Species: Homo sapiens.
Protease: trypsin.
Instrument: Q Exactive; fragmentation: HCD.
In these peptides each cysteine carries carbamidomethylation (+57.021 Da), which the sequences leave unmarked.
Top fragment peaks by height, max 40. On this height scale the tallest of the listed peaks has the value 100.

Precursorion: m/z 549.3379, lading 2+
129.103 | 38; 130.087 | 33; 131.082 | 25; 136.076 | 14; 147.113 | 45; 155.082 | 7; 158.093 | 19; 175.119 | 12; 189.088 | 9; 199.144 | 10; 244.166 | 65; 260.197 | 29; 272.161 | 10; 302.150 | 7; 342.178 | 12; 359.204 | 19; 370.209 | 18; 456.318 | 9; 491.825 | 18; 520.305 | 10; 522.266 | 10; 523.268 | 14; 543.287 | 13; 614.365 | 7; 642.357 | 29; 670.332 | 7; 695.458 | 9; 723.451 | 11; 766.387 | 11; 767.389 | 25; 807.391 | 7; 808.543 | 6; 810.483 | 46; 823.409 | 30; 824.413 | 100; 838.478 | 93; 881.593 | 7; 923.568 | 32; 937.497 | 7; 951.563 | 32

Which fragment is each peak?
147.113 [y1+ +K], 260.197 [y2+ +I], 456.318 [y4+ +PV], 881.593 [y8+], 491.825 [y9++ +T], 543.287 [b5+], 642.357 [b6+ +V], 370.209 [b7++ +P], 838.478 [b8+ +V], 951.563 [b9+ +I], 129.103 [y1-H2O+], 130.087 [y1-NH3+], 189.088 [a2+], 614.365 [a6+], 810.483 [a8+], 923.568 [a9+], 272.161 [internal TGL]

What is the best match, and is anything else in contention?
DTGLRVPVIK 99%